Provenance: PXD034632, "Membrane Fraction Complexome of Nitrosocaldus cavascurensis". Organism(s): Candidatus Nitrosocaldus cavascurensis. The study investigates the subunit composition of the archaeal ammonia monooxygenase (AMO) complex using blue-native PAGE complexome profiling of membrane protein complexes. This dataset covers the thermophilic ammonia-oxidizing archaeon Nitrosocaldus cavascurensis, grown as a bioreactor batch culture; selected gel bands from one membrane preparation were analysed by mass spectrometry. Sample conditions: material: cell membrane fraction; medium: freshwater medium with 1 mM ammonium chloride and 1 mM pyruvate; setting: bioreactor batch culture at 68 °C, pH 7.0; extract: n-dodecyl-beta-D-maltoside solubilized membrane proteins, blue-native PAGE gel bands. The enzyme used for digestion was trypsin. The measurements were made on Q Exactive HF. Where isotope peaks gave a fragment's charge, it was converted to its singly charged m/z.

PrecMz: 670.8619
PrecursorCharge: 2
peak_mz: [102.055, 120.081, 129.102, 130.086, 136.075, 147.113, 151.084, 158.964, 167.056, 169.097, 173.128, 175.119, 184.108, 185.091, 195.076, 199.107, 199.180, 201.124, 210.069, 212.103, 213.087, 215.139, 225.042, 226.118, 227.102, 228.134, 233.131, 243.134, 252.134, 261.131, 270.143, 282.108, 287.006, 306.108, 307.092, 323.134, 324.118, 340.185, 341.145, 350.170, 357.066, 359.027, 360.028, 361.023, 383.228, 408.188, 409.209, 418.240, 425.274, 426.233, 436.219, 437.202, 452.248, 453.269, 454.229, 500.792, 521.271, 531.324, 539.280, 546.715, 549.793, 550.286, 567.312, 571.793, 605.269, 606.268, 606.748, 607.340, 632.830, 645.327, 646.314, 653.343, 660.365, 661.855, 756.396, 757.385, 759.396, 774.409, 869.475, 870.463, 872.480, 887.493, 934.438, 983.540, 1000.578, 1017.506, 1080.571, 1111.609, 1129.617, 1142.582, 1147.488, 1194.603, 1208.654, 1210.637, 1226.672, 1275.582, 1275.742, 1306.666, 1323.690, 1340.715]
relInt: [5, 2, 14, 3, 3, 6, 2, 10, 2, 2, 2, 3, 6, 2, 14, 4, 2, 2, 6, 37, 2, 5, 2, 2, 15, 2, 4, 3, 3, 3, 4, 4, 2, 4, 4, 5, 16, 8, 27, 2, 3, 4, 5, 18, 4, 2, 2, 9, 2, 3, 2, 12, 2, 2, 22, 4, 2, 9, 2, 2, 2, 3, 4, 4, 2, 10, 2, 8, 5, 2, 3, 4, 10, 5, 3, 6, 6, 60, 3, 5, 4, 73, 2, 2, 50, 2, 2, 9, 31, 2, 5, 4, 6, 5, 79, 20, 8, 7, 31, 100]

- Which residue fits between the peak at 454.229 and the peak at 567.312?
  The step is 113.083; leucine or isoleucine (L/I) has residue mass 113.084 and matches it.

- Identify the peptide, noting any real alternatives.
  NPELINELRDK
Probability correct: 99%

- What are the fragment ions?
  102.055: E immonium
129.102: y1-H2O
130.086: y1-NH3
147.113: y1
184.108: a2
195.076: b2-NH3
199.107: internal-PE-CO
212.103: b2
215.139: internal-EL-CO
227.102: internal-PE
228.134: internal-IN
243.134: internal-EL
323.134: b3-H2O
324.118: b3-NH3
340.185: internal-PEL
341.145: b3
418.240: y3
426.233: a4
436.219: b4-H2O
437.202: b4-NH3
453.269: internal-PELI
454.229: b4
500.792: y8^2
531.324: y4
550.286: b5-NH3
567.312: b5
660.365: y5
661.855: precursor-H2O^2
756.396: y6-H2O
757.385: y6-NH3
774.409: y6
869.475: y7-H2O
870.463: y7-NH3
887.493: y7
1000.578: y8
1111.609: y9-H2O
1129.617: y9
1194.603: b10
1208.654: y10-H2O
1226.672: y10
1340.715: precursor

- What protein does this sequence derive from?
  Uncharacterized protein (NCAV_1485, A0A2K5ASN8), residues 102 to 112 (other genes whose proteins hold it: 1).